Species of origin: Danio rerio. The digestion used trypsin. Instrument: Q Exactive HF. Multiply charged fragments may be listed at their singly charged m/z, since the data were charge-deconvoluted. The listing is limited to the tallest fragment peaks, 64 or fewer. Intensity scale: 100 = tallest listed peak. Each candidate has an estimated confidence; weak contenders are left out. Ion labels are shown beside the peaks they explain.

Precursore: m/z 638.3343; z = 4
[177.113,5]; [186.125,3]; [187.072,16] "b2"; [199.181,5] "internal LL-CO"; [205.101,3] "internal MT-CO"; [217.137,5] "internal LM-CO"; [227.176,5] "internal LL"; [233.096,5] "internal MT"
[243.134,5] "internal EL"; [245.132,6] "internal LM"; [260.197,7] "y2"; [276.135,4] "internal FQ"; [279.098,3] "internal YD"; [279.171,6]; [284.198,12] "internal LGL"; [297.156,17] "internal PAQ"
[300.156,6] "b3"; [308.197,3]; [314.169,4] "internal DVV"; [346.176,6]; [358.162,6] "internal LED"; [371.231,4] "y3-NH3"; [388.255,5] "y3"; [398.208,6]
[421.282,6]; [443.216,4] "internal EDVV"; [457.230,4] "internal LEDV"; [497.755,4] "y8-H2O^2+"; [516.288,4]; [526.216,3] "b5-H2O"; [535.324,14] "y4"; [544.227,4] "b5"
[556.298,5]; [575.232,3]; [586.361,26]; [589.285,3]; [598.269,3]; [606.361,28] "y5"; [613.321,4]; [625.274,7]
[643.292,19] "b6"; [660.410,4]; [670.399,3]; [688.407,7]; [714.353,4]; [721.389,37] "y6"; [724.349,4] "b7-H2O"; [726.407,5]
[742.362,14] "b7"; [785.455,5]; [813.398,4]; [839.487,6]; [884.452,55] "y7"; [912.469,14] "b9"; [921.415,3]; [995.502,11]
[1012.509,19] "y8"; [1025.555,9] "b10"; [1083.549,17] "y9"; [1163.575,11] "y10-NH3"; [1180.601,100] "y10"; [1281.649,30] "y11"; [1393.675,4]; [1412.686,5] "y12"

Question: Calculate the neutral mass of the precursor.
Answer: 2549.308 Da. Working: subtract the proton mass 1.00728 from the m/z, then multiply by 4.

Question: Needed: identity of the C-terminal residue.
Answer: That is lysine (K).

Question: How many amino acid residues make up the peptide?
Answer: 23 amino acid residues.

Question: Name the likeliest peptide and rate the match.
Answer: GELEDVVLGLLMTPAQYDAFQLK - firm, 99%